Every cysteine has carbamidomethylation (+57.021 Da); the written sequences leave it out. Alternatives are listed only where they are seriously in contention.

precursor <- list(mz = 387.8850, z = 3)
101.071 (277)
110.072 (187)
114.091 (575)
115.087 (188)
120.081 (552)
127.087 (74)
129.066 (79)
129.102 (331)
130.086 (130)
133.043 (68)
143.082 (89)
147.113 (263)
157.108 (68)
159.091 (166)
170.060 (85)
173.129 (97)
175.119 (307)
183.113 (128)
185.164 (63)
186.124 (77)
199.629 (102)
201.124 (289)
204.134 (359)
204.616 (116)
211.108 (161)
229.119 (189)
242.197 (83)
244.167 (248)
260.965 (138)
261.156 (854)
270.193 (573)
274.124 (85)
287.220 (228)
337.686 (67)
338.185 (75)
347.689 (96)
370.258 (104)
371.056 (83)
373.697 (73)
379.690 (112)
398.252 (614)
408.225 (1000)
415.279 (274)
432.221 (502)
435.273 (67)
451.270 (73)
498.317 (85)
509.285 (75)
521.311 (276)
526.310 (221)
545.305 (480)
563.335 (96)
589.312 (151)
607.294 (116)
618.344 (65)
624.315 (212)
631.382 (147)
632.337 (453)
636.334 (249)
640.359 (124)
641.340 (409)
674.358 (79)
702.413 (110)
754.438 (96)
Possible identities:
- RLQQN[Deamidated]LFGGK | 99%
Mods: deamidation on N5
Molecular formula: C51H84N16O15
Calculated mass: 1160.6302 Da
Error: +2.5 ppm
Bonds covered: 8 of 9
Precursor neutral mass: 1160.633 Da
Marked peaks: y1 147.113, y2 204.134, y3 261.156, y4 408.225, y4++ 204.616, y5 521.311, y6 636.334, b2 270.193, b3 398.252, b3++ 199.629, b4 526.310, b5 641.340, y1-H2O 129.102, y1-NH3 130.086, y2-H2O 186.124, b2-NH3++ 127.087, b4-NH3 509.285, b5-NH3 624.315, a2 242.197, a3 370.258, a4 498.317, int(N[Deamidated]L-CO) 201.124, int(N[Deamidated]L) 229.119, Imm-Q 101.071, Imm-F 120.081

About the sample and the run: Sample organism: Homo sapiens. enzyme=trypsin. Frag. method: HCD.